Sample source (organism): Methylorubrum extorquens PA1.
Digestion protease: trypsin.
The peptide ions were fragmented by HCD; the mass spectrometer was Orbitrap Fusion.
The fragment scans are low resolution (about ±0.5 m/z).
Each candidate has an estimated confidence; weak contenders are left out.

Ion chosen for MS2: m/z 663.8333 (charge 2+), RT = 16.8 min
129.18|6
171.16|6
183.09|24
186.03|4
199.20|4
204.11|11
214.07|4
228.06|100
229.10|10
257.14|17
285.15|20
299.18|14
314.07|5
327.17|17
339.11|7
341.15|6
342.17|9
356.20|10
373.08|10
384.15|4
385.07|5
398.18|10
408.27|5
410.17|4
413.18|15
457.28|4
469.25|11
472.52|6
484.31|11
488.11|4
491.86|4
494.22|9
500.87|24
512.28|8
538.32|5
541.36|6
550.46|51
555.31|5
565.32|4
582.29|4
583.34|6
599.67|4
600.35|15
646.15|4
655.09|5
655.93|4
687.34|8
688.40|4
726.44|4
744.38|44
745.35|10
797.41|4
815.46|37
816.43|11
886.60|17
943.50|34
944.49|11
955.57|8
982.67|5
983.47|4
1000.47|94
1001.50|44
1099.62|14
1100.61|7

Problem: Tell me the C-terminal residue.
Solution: That is lysine (K).

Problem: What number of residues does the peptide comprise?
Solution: Number of residues: 16.

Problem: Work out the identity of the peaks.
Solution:
ion	m/z
y2	204.11
b3	228.06
a4	299.18
b4	327.17
y3	341.15
a5	356.20
b5	384.15
y4	398.18
y9²⁺	408.27
a6	413.18
y5	469.25
a7	484.31
b7-H2O	494.22
y12²⁺	500.87
b7	512.28
y13²⁺	550.46
a8	555.31
b8-H2O	565.32
y6-H2O	582.29
b8	583.34
y6	600.35
y7	687.34
y7 M+1	688.40
y8-H2O	726.44
y8	744.38
y8 M+1	745.35
y9-H2O	797.41
y9	815.46
y9 M+1	816.43
y10	886.60
y11	943.50
y11 M+1	944.49
y12	1000.47
y12 M+1	1001.50
y13	1099.62
y13 M+1	1100.61

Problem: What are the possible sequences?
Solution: GAVVGGAAGSMAGHGK (confidence 99%)